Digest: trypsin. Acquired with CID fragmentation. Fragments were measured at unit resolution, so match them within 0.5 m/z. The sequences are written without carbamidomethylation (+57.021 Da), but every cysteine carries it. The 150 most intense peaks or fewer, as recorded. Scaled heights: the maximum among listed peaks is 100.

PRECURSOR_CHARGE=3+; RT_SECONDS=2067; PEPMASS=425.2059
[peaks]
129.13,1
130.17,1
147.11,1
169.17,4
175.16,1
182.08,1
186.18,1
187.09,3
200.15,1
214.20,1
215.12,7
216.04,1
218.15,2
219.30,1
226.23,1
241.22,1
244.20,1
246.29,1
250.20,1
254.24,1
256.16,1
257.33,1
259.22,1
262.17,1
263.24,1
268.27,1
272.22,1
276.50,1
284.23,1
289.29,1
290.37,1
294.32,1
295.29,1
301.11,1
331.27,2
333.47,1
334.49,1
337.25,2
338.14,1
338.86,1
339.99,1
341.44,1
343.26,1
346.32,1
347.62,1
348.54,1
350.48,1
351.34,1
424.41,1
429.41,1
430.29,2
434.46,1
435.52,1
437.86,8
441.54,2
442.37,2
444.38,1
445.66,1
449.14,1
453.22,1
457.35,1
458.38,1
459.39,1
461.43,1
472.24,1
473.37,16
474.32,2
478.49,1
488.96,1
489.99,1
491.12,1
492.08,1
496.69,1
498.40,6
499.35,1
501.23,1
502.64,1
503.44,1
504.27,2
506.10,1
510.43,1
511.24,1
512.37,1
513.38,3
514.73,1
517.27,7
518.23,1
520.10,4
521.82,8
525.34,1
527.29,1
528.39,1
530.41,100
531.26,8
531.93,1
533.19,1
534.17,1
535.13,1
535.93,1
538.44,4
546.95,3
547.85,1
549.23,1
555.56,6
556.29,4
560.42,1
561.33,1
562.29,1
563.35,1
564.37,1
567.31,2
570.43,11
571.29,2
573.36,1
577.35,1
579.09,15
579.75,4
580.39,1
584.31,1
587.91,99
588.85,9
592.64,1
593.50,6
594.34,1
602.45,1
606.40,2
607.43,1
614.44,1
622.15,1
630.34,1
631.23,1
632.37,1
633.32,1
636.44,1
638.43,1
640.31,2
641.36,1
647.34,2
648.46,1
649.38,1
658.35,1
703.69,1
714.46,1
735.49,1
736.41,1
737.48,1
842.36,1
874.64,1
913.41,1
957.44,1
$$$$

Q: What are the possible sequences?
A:
* VDNACM(ox)HVLAK [very strong]

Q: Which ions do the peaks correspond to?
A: 331.27 is y3, 430.29 is y4, 437.86 is y7(2+), 473.37 is y8(2+), 530.41 is y9(2+), 587.91 is y10(2+), 215.12 is b2, 187.09 is a2, 579.09 is y10-18(2+) or y10-17(2+)

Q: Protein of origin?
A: Phosphate-specific transport system accessory protein PhoU (B9G79_13525, A0A1Z3NAQ3, Bdellovibrio bacteriovorus), residues 59 to 69.

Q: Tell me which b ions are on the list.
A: b2.

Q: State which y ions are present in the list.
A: y3, y4, y7, y8, y9 and y10.

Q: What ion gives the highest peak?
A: Assignment for m/z 530.41: y9(2+), i.e. the last 9 residues (NACMHVLAK), charge 2+.